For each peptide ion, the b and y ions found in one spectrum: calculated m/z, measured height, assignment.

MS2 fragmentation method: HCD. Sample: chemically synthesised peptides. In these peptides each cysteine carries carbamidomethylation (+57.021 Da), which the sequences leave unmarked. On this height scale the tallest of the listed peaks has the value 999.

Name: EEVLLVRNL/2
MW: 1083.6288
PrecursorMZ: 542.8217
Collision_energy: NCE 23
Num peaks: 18
132.10 20 y1
246.14 50 y2
259.09 410 b2
307.70 10 y5++
358.16 310 b3
364.24 90 y6++
402.25 440 y3
413.78 80 y7++
471.24 150 b4
477.27 20 b8++
501.31 909 y4
584.33 100 b5
614.40 999 y5
683.40 30 b6
727.48 719 y6
826.55 370 y7
839.50 70 b7
953.54 20 b8

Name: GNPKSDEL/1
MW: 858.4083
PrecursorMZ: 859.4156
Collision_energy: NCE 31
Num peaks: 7
269.12 60 b3
397.22 60 b4
484.25 160 b5
591.30 60 y5
599.28 110 b6
688.35 999 y6
728.32 90 b7

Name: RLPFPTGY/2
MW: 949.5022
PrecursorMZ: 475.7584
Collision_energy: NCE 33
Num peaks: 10
182.08 410 y1
239.10 280 y2
270.19 140 b2
340.15 40 y3
367.25 30 b3
437.20 140 y4
514.31 999 b4
611.37 10 b5
712.41 210 b6
769.44 190 b7

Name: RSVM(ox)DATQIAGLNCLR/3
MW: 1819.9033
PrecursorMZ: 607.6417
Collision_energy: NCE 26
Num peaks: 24
175.12 90 y1
288.20 80 y2
303.14 30 b5++
338.18 30 y5++
338.66 80 b6++
389.18 150 b7++
402.21 60 y7++
453.21 150 b8++
458.76 80 y8++
490.24 90 b4
509.75 210 b9++
545.27 160 b10++
562.28 240 y4
573.78 80 b11++
605.27 100 b5
675.36 130 y5
676.31 170 b6
732.38 999 y6
777.36 120 b7
803.42 839 y7
905.41 689 b8
916.50 230 y8
1018.50 110 b9
1044.56 30 y9

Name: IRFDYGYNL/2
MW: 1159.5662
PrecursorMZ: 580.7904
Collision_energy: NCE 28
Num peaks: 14
132.10 190 y1
246.14 350 y2
270.19 60 b2
376.69 50 b6++
409.21 20 y3
417.26 10 b3
458.22 70 b7++
515.24 40 b8++
532.29 230 b4
695.35 240 b5
752.37 999 b6
915.44 829 b7
1029.48 400 b8
1047.49 20 y8

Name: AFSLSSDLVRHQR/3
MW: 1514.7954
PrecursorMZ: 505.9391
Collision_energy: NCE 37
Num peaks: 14
175.12 120 y1
219.11 110 b2
303.18 30 y2
306.14 40 b3
348.21 10 y5++
404.75 270 y6++
440.24 90 y3
462.26 30 y7++
505.78 80 y8++
549.29 370 y9++
605.84 230 y10++
649.35 999 y11++
722.89 50 y12++
1097.58 10 y9